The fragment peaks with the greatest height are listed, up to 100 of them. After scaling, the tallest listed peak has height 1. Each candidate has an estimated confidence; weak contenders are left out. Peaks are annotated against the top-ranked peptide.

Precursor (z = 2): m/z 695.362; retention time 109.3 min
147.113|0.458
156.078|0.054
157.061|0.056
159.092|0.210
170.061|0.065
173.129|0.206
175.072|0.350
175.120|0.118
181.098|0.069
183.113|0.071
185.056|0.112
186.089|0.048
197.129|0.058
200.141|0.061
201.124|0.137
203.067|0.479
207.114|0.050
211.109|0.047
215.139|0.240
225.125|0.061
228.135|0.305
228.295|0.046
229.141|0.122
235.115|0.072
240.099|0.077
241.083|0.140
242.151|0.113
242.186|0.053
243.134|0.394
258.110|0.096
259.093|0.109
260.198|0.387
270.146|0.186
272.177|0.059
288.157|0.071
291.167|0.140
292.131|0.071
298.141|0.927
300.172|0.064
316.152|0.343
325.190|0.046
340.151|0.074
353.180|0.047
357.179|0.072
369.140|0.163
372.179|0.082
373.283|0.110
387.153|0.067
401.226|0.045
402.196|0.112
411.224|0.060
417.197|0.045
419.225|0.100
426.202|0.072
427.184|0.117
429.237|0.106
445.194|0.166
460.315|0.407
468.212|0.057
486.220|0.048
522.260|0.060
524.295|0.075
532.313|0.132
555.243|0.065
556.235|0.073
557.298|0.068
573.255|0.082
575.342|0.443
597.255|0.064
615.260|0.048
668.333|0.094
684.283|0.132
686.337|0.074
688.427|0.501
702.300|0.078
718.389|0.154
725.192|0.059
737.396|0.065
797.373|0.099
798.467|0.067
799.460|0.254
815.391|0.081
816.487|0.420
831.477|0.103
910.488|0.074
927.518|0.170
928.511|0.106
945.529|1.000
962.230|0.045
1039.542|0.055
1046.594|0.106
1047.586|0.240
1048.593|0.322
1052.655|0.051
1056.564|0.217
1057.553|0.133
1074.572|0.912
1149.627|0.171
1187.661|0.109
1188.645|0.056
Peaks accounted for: y1 147.11 | y2 260.20 | y3 373.28 | y4 460.32 | y5 575.34 | y6 688.43 | y7 816.49 | y8 945.53 | y9 1074.57 | y10 1187.66 | b2 203.07 | b3 316.15 | b4 445.19 | b6 702.30 | y2-H2O 242.19 | y7-H2O 798.47 | y7-NH3 799.46 | y8-H2O 927.52 | y8-NH3 928.51 | y9-H2O 1056.56 | y9-NH3 1057.55 | b2-H2O 185.06 | b3-H2O 298.14 | b4-H2O 427.18 | b6-H2O 684.28 | b7-H2O 797.37 | a2 175.07 | a3 288.16 | a4 417.20 | int(SL-CO) 173.13 | int(SL-H2O) 183.11 | int(SL) 201.12 | int(LE-CO) 215.14 | int(LE-H2O) 225.13 | int(EQ-H2O) 240.10 | int(EE-H2O) 241.08 | int(QL) 242.15 | int(LE) 243.13 | int(EQ) 258.11 | int(EE) 259.09 | int(QLD) 357.18 | int(EEQ-H2O) 369.14 | int(LEE) 372.18 | int(EEQ) 387.15 | int(LDSI) 429.24 | int(EQLD) 486.22
ID: DSLEEQLDSILK - 99%
Modified residues: none; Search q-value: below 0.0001

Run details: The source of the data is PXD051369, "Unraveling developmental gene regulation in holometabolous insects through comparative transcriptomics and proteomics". Species sampled: Bombyx mori. Recorded for this sample: material: whole animal; time: pupa, day 3 post-pupation; stage: pupa. Proteins were digested with trypsin. The mass spectrometer used was Orbitrap Exploris 480, with HCD as the fragmentation method.